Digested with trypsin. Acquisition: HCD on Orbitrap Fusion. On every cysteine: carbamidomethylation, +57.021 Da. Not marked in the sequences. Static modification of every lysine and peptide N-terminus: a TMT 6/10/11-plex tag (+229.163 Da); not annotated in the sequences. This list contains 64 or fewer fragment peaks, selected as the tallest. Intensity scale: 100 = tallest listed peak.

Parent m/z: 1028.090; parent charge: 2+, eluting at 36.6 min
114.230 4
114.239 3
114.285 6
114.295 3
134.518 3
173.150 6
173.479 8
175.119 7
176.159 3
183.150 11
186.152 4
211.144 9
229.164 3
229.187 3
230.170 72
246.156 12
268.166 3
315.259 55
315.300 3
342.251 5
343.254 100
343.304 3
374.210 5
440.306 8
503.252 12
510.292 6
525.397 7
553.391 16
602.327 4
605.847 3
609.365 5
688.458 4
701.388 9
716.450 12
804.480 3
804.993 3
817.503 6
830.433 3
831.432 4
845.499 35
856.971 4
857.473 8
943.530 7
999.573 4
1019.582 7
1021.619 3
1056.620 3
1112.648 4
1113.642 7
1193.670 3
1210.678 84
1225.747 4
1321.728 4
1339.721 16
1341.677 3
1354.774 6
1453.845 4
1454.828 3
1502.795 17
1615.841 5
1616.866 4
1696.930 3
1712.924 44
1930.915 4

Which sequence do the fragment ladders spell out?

The precursor sits at m/z 1028.090 with charge 2+, so the neutral mass is 2054.165 Da.

y series, read from the C-terminus, beginning at water plus a proton (19.018):
y1 175.119: +156.101 = R
y2 246.156: +71.037 = A
y4 503.252: +257.096 = a gap consistent with C(+57.02) + P, or E + Q
y5 602.327: +99.075 = V
y6 701.388: +99.061 = V
y7 830.433: +129.045 = E
y8 943.530: +113.097 = L/I
y9 1056.620: +113.090 = L/I
y10 1113.642: +57.022 = G
y11 1210.678: +97.036 = P
y12 1339.721: +129.043 = E
y13 1502.795: +163.074 = Y
y15 1712.924: +210.129 = a gap consistent with L/I + P
Last y ion to whole peptide (MH+): 342.25 = L/I with the terminal +229.16

For the b series, read from the N-terminus and start from a proton (1.007):
b1 343.254: +342.247 = L/I with the terminal +229.16
b2 440.306: +97.052 = P
b3 553.391: +113.085 = L/I
b4 716.450: +163.059 = Y
b5 845.499: +129.049 = E
b7 999.573: +154.074 = a gap consistent with G + P
b8 1112.648: +113.075 = L/I
b9 1225.747: +113.099 = L/I
b10 1354.774: +129.027 = E
b11 1453.845: +99.071 = V

So far the sequence reads LPLYEPGLLEVV(257.096 Da)AR, with masses in place of the unread parts. Mass does not tell L from I, so L stands for either.

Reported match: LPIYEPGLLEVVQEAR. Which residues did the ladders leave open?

257.096 Da is QE, whose residues add up to 257.101.
Total: 2054.161 Da calculated, 2054.165 Da from the precursor.

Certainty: 99%
Marked peaks: 175.119 y1; 183.150 int(PI-CO); 211.144 int(PI); 230.170 whole tag; 246.156 y2; 268.166 int(PGL); 315.259 a1; 343.254 b1; 374.210 int(PIY); 440.306 b2; 503.252 y4; 510.292 int(PGLLE); 525.397 a3; 553.391 b3; 602.327 y5; 605.847 y11^2+; 609.365 int(PGLLEV); 688.458 a4; 701.388 y6; 716.450 b4; 817.503 a5; 830.433 y7; 845.499 b5; 856.971 y15^2+; 857.473 y15^2+ 13C; 943.530 y8; 999.573 b7; 1019.582 p-NH3^2+; 1056.620 y9; 1112.648 b8; 1113.642 y10; 1193.670 y11-NH3; 1210.678 y11; 1225.747 b9; 1321.728 y12-H2O; 1339.721 y12; 1354.774 b10; 1453.845 b11; 1502.795 y13; 1615.841 y14; 1712.924 y15